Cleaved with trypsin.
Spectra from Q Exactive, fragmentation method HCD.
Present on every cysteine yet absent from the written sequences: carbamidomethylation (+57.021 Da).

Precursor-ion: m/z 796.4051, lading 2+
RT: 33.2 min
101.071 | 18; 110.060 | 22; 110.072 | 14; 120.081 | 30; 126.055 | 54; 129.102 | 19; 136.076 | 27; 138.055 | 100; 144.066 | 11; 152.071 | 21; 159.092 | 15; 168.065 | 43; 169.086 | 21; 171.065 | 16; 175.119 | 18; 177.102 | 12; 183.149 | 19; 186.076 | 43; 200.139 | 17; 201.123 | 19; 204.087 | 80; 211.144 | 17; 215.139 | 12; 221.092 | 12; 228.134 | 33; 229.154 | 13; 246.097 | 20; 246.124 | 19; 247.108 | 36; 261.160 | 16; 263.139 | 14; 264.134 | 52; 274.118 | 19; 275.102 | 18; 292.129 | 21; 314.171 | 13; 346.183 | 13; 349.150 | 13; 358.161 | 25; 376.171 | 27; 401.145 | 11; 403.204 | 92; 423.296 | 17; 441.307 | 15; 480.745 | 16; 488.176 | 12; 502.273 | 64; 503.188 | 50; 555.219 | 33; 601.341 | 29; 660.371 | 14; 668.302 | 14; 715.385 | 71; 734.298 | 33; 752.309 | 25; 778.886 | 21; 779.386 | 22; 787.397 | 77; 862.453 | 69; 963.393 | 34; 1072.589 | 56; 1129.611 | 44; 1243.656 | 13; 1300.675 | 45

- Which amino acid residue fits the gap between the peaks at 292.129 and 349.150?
  The difference is 57.021, which corresponds to glycine (G), residue mass 57.021.

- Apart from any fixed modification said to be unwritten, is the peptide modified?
  No, there is none to report.

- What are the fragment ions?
  - 175.119: y(1)
- 346.183: y(3)
- 403.204: y(4)
- 502.273: y(5)
- 601.341: y(6)
- 715.385: y(7)
- 862.453: y(8)
- 1072.589: y(10)
- 1129.611: y(11)
- 1243.656: y(12)
- 1300.675: y(13)
- 292.129: b(2)
- 349.150: b(3)
- 274.118: b(2)-H2O
- 275.102: b(2)-NH3
- 503.188: b(5)-NH3
- 101.071: a(1)
- 264.134: a(2)
- 787.397: precursor-H2O²⁺
- 183.149: int(PL-CO)
- 211.144: int(PL)
- 221.092: int(YG)
- 261.160: int(LF)
- 120.081: imm. F
- 136.076: imm. Y

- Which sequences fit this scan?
  QYGNGPLFNVVGGNR 0.99

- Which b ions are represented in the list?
  b2 and b3.

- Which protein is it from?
  Membrane-associated HD superfamily hydrolase (JBJ86_11815, A0AAN5PI07), residues 253 to 267; number of other genes with the same peptide: 4.